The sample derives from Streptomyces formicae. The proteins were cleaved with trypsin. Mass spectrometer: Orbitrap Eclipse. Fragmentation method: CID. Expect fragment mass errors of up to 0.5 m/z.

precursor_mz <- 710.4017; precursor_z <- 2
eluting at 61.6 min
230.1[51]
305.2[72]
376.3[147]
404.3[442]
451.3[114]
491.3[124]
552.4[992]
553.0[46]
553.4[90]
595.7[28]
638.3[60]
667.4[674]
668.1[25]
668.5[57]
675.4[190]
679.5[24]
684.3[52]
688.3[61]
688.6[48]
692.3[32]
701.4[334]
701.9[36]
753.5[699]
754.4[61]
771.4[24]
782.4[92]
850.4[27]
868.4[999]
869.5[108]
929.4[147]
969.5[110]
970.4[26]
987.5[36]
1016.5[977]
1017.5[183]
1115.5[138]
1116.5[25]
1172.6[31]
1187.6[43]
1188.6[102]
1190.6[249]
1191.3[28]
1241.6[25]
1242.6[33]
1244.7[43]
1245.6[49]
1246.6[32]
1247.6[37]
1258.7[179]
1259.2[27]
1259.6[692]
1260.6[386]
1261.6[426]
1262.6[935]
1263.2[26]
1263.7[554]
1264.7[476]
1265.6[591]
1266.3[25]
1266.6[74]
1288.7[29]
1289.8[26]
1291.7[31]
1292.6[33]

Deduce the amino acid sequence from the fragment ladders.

The precursor at m/z 710.4017, charge 2+, has a neutral mass of 1418.789 Da.

y ladder, starting at 19.018 for water plus a proton, read from the C-terminus:
y1 451.3: +432.3 = K(+304.21)
y2 552.4: +101.1 = T
y3 667.4: +115.0 = D
y4 782.4: +115.0 = D
y5 929.4: +147.0 = F
y6 1016.5: +87.1 = S
Intact peptide (MH+) less the final y ion: 403.3 = V with the terminal +304.21

Starting from a proton (1.007), the b series reads from the N-terminus:
b1 404.3: +403.3 = V with the terminal +304.21
b2 491.3: +87.0 = S
b3 638.3: +147.0 = F
b4 753.5: +115.2 = D
b5 868.4: +114.9 = D
b6 969.5: +101.1 = T
The last b ion falls 432.3 short of MH+ minus water, which corresponds to K(+304.21)

Matched to (tmtpro)-VSFDDTK(tmtpro), 1418.790 Da calc.

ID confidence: almost certain
Interpreted peaks:
a1 376.3
b1 404.3
y1 451.3
b2 491.3
y2 552.4
b3 638.3
y3 667.4
parent-H2O++ 701.4
b4 753.5
b4 iso1 754.4
y4 782.4
b5-H2O 850.4
b5 868.4
b5 iso1 869.5
y5 929.4
b6 969.5
b6 iso1 970.4
y6 1016.5
y6 iso1 1017.5